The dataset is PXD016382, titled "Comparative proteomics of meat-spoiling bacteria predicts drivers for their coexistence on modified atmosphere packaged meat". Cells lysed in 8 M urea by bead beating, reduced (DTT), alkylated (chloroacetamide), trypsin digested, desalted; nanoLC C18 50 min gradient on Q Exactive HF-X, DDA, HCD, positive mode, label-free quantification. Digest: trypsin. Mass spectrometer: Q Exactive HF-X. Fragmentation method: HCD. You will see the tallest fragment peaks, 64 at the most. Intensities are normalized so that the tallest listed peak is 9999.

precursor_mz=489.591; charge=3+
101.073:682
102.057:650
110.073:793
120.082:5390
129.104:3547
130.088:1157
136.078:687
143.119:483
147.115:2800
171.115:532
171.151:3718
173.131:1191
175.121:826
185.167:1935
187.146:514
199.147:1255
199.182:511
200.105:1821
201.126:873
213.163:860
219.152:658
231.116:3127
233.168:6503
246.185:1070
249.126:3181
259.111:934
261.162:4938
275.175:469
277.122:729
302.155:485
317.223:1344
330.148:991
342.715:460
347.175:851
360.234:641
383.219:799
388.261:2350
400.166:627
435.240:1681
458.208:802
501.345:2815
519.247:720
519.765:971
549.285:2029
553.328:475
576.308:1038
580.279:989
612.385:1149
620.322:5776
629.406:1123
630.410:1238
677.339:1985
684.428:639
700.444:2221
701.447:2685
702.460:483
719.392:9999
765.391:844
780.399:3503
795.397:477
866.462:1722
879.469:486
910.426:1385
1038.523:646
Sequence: ISDIKDYLDEQK
How sure: strong, 90%
PTMs: none | Elemental formula: C64H103N15O24 | Calculated monoisotopic mass: 1465.7300 Da | Explained intensity: 18% | Bond coverage: 9 of 11 | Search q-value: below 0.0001 | Observed mass: 1465.751 Da
Fragment matches: Imm-Q = 101.073, Imm-E = 102.057, y1-H2O = 129.104, y1-NH3 = 130.088, Imm-Y = 136.078, y1 = 147.115, a2 = 173.131, b2 = 201.126, y2 = 275.175, y4 = 519.247, y8 2+ = 519.765, y9 2+ = 576.308, y11 2+ = 677.339, y6 = 795.397, y7 = 910.426, y8 = 1038.523
Likely co-fragmented peptide: EFAQLAAVK (2+, m/z 488.78): y2 = 246.185, b2 = 277.122, y3 = 317.223, y4 = 388.261, y5 = 501.345, y6 = 629.406, y7 = 700.444